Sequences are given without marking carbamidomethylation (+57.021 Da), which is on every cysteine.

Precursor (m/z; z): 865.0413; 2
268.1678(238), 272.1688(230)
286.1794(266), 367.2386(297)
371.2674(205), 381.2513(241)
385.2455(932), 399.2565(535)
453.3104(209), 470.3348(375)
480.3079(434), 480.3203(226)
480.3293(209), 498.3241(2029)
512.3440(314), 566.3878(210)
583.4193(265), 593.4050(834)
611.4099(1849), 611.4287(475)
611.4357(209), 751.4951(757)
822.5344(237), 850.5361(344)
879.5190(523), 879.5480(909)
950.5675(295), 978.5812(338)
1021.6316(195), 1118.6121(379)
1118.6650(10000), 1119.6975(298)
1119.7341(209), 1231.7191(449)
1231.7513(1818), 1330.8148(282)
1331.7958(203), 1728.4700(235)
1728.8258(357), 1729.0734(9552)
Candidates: {"LTALVLPAAGAPAVVLPR": 0.99}
Chemical formula: C81H141N21O20 | Theoretical neutral mass: 1728.0662 Da | Explained intensity: 86% | Order not fixed by the main ion series: L1-A3, P12-L16, P17-R18
Marked peaks:
268.1678(238) = b3-H2O, 272.1688(230) = y2
286.1794(266) = b3, 367.2386(297) = unknown
371.2674(205) = unknown, 381.2513(241) = b4-H2O
385.2455(932) = int(TALV), 399.2565(535) = b4
453.3104(209) = unknown, 470.3348(375) = a5
480.3079(434) = unknown, 480.3203(226) = b5-H2O
480.3293(209) = unknown, 498.3241(2029) = b5
512.3440(314) = unknown, 566.3878(210) = unknown
583.4193(265) = a6, 593.4050(834) = b6-H2O
611.4099(1849) = b6, 611.4287(475) = unknown
611.4357(209) = unknown, 751.4951(757) = y7
822.5344(237) = y8, 850.5361(344) = b9
879.5190(523) = unknown, 879.5480(909) = y9
950.5675(295) = y10, 978.5812(338) = b11
1021.6316(195) = y11, 1118.6121(379) = unknown
1118.6650(10000) = y12, 1119.6975(298) = unknown
1119.7341(209) = unknown, 1231.7191(449) = unknown
1231.7513(1818) = y13, 1330.8148(282) = y14
1331.7958(203) = unknown, 1728.4700(235) = unknown
1728.8258(357) = unknown, 1729.0734(9552) = p

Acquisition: Peptides were generated by digestion with trypsin. The data come from TripleTOF 5600.